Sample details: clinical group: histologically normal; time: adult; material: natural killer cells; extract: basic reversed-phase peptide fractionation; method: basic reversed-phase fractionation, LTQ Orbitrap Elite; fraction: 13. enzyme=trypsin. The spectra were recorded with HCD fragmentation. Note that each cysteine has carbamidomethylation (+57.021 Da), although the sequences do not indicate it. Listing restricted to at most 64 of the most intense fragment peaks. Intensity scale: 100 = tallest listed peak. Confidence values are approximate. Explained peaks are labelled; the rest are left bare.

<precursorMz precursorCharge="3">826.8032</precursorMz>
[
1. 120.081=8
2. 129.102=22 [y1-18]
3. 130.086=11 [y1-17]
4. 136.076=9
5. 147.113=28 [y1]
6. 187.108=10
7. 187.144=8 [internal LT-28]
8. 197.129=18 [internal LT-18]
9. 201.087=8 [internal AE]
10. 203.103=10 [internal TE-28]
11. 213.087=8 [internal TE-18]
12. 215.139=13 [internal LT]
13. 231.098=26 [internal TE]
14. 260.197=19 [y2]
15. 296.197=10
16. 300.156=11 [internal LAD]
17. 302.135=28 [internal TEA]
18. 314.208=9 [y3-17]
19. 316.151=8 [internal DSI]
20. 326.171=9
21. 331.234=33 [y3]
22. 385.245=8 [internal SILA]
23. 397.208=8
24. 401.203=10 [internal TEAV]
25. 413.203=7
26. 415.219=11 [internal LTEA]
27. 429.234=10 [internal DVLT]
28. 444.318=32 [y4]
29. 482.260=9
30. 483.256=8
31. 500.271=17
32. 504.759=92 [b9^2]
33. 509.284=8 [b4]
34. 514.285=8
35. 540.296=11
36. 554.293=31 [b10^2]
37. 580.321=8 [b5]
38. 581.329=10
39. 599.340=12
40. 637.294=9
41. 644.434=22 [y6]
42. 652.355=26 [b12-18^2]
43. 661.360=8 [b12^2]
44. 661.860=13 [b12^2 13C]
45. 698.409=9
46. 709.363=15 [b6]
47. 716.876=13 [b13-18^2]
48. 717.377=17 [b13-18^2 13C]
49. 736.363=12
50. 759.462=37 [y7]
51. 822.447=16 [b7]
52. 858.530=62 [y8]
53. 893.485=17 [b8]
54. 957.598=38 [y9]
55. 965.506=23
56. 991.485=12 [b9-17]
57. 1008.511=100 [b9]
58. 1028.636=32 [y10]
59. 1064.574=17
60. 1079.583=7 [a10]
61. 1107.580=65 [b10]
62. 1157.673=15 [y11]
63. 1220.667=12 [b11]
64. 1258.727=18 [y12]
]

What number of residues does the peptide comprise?
Peptide length = 23 residues.

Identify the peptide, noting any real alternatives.
(carb)-TKVHAELADVLTEAVVDSILAIK - 0.98

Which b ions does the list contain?
b4, b5, b6, b7, b8, b9, b10, b11 and b12.

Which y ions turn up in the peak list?
y1, y2, y3, y4, y6, y7, y8, y9, y10, y11 and y12.